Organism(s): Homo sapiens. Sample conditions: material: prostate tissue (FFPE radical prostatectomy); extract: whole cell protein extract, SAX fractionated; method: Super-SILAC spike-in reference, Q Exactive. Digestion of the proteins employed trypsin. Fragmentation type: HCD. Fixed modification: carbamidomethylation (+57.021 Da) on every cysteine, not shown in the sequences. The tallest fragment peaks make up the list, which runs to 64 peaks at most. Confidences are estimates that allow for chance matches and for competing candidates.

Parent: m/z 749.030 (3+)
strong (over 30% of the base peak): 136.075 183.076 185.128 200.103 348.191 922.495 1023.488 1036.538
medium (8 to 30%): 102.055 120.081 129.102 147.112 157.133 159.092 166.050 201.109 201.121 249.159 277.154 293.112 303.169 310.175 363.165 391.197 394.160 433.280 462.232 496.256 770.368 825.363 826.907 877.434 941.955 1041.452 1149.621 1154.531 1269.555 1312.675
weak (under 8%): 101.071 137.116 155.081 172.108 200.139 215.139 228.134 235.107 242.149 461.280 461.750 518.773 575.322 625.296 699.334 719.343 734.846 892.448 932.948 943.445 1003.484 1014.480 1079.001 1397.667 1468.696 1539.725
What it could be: {"AQYETIAAKN[Deamidated]ISEAEEWYK": "99%"}
PTMs: deamidation on N10 | Molecular formula: C101H149N23O35 | Calculated mass: 2244.0586 Da | Share of listed intensity explained: 62% | Cleavages seen: 14 of 18 | Neutral mass: 2244.068 Da | Order not shown by the fragments: A1-Q2, S12-E15
Fragment matches:
Imm-Q: 101.07
Imm-E: 102.06
y1-H2O: 129.10
Imm-Y: 136.08
y1: 147.11
int. IA-CO: 157.13
Imm-W: 159.09
a2: 172.11
b2-NH3: 183.08
int. IA: 185.13
b2: 200.10
int. AK: 200.14
int. IS: 201.12
int. TI: 215.14
int. YE: 293.11
y2: 310.18
b3: 363.17
int. YET: 394.16
y3: 496.26
y4: 625.30
y11^2+: 699.33
y12^2+: 734.85
y13^2+: 770.37
y14^2+: 826.91
y15^2+: 877.43
y16-H2O^2+: 932.95
y16^2+: 941.96
y17-H2O^2+: 1014.48
y17^2+: 1023.49
y8: 1041.45
y18-NH3^2+: 1079.00
y9: 1154.53
y10: 1269.56
y11: 1397.67
y12: 1468.70
y13: 1539.73